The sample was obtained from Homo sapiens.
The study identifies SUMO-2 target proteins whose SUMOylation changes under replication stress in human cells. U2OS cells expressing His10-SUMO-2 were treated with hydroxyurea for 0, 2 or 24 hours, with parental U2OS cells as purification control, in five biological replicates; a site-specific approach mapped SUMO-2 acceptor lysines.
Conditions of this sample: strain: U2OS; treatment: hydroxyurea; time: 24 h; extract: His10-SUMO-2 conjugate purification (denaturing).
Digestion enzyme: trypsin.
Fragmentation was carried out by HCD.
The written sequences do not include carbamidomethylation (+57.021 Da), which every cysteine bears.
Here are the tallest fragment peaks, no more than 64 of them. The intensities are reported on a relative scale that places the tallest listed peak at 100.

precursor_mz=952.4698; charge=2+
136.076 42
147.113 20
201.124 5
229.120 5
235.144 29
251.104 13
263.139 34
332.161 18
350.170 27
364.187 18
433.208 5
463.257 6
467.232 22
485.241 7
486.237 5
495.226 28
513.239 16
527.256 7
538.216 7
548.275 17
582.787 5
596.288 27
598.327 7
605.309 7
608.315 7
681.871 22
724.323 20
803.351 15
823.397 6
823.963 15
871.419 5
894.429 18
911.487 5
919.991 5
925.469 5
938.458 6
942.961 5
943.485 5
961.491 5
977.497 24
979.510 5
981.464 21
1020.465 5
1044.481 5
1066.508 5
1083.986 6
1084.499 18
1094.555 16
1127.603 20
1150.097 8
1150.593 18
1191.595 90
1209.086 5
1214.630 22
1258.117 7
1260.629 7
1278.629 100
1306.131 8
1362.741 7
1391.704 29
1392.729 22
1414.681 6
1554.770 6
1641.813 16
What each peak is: 147.113 (y1); 538.216 (y4); 724.323 (y6); 823.397 (y7); 894.429 (y8); 981.464 (y9); 1094.555 (y10); 1191.595 (y11); 596.288 (y11(2+)); 1278.629 (y12); 1391.704 (y13); 1554.770 (y14); 1641.813 (y15); 263.139 (b2); 350.170 (b3); 513.239 (b4); 1127.603 (y11-64); 1214.630 (y12-64); 1260.629 (y12-18); 332.161 (b3-18); 495.226 (b4-18); 608.315 (b5-18); 235.144 (a2); 485.241 (a4); 201.124 (int IS); 251.104 (int SY); 364.187 (int SYI); 463.257 (int VSYI); 136.076 (imm(Y))
Suggested sequence: YVSYISPLSAVSVM[+15.9949]EDK
Probability: 99%
Error: -1.8 ppm; Source protein: Probable JmjC domain-containing histone demethylation protein 2C (JMJD1C, Q15652); Protein's organism: Homo sapiens; Precursor neutral mass: 1902.925 Da; Residues whose order the peaks leave open: Y1-V2, S12-V13, M14-D16